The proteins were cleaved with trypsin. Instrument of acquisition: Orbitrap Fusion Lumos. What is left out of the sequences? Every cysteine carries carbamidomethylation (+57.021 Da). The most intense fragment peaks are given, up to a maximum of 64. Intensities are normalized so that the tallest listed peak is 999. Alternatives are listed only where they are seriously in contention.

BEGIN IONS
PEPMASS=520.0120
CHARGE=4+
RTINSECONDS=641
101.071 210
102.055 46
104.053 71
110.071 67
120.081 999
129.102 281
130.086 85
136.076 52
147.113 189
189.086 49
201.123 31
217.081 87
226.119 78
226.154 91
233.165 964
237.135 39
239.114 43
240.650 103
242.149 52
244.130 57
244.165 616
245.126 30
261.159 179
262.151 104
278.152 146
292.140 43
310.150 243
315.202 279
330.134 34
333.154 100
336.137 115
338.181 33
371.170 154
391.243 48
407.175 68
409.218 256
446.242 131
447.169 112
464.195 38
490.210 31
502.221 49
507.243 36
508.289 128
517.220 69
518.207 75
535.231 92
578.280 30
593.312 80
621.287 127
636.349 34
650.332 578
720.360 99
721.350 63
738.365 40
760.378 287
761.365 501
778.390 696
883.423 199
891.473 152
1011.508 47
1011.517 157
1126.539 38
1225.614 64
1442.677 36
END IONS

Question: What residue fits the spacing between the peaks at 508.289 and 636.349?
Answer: They sit 128.060 apart, and that matches glutamine (Q) (residue mass 128.059).

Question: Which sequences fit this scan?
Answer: ATHVVQSEVDKYVDDIMK
Conf.: very high, 99%
Not ruled out: nothing close

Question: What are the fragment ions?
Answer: 147.113 [y1], 278.152 [y2], 391.243 [y3], 621.287 [y5], 720.360 [y6], 883.423 [y7], 1011.517 [y8], 1126.539 [y9], 1225.614 [y10], 721.350 [y12²⁺], 310.150 [b3], 409.218 [b4], 508.289 [b5], 636.349 [b6], 129.102 [y1-H2O], 130.086 [y1-NH3], 245.126 [y4-NH3²⁺], 292.140 [b3-H2O], 338.181 [int. THV], 101.071 [Imm-Q], 102.055 [Imm-E], 104.053 [Imm-M], 110.071 [Imm-H], 136.076 [Imm-Y]

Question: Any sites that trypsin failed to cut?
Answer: Yes, 1; the enzyme did not cut after K11.

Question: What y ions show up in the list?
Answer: y1, y2, y3, y5, y6, y7, y8, y9, y10 and y12.

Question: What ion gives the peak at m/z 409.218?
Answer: m/z 409.218 represents b4, namely the first 4 residues (ATHV), charge 1+.